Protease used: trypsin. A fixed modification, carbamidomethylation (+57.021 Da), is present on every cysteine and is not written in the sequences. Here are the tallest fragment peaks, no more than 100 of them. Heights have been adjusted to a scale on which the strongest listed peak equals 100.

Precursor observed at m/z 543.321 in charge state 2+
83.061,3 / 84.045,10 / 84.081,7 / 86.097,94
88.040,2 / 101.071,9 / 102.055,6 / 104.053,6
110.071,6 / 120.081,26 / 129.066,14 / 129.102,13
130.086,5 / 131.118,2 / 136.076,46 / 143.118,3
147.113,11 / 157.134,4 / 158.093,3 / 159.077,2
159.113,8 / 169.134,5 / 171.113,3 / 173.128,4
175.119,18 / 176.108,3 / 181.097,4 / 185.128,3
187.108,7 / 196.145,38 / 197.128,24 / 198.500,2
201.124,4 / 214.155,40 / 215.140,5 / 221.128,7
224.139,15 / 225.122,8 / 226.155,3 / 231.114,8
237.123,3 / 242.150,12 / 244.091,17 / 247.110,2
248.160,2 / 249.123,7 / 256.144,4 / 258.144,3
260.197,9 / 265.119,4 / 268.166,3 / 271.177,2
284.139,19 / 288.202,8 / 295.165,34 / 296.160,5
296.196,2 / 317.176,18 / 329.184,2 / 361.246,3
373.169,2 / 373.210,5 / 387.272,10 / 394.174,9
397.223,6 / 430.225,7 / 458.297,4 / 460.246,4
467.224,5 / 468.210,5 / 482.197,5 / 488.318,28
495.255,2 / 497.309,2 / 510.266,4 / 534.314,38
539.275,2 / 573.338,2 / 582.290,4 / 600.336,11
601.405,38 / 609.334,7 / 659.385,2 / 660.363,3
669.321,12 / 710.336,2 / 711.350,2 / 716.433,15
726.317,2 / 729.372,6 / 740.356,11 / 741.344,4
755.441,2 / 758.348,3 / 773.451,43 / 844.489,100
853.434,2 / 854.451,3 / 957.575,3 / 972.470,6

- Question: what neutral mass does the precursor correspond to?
  Neutral mass: 1084.627 Da; formula: (m/z − 1.00728) × 2.

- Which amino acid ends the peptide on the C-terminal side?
  R, that is, arginine.

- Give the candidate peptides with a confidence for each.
  QIAGDLTVLR
Reliability: 99%

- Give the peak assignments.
  y1+	175.12
y2+	288.20
y3+	387.27
y4+	488.32
y5+	601.41
y6+	716.43
y7+	773.45
y8+	844.49
y9+	957.58
b2+	242.15
y1-NH3+	158.09
y2-NH3+	271.18
y7-H2O+	755.44
b2-H2O+	224.14
b2-NH3+	225.12
b3-NH3+	296.16
b5-H2O+	467.22
b5-NH3+	468.21
a1+	101.07
a2+	214.16
p-H2O++	534.31
internal-IA-CO	157.13
internal-TV-CO	173.13
internal-IA	185.13
internal-LT-H2O	197.13
internal-TV	201.12
internal-LT	215.14
internal-AGD	244.09
imm(Q-NH3)	84.05
imm(L/I)	86.10
imm(D)	88.04
Another precursor seems to contribute: AGM[Oxidation]IADAGALASSGYQK [z=3] - b2+ 129.07, y1+ 147.11, y4+ 495.26, y5+ 582.29, y6+ 669.32, y7+ 740.36